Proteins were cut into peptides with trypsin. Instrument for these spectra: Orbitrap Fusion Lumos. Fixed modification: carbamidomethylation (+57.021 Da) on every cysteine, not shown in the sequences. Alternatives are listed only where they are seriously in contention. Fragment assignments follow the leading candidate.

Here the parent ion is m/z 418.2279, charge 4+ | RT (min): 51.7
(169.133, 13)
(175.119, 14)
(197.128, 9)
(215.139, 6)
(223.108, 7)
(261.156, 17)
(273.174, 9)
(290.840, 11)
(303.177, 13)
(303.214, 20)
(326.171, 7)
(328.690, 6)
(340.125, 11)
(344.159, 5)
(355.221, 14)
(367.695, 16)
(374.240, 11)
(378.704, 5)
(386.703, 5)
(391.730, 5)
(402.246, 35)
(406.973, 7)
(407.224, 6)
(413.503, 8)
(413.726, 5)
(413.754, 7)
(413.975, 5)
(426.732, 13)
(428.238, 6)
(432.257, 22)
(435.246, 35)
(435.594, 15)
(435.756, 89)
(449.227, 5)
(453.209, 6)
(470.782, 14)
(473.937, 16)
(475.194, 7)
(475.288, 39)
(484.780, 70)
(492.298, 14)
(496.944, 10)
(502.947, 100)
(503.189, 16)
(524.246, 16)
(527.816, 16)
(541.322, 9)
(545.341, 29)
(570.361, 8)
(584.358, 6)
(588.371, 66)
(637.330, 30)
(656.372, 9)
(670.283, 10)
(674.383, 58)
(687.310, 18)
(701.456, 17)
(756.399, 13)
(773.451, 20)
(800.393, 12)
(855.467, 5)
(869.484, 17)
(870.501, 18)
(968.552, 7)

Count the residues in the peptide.
Residues: 14.

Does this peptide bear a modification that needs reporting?
None.

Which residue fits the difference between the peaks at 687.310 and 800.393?
The peaks are 113.083 apart, matching leucine or isoleucine (L/I) with residue mass 113.084.

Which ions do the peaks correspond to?
175.119  y1 +R
303.214  y2 +K
432.257  y3 +E
545.341  y4 +I
273.174  y4++
674.383  y5 +E
773.451  y6 +V
870.501  y7 +P
435.756  y7++
290.840  y7+++
492.298  y8++ +L
527.816  y9++ +A
584.358  y10++ +I
435.594  y11+++ +H
473.937  y12+++ +D
502.947  y13+++ +S
503.189  b4
687.310  b6 +IA
344.159  b6++
800.393  b7 +L
449.227  b8++ +P
656.372  y5-H2O
328.690  y5-H2O++
223.108  a2
475.194  a4
413.726  precursor-H2O++++
413.975  precursor-NH3++++
169.133  PV-CO internal
197.128  PV internal
326.171  PVE internal
340.125  SDH internal
453.209  SDHI internal

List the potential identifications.
YSDHIALPVEIEKR
Reliability: 99%

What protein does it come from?
Chaperone protein HtpG (htpG, P0A6Z5), residues 200 to 213.

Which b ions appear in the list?
b4, b6, b7 and b8.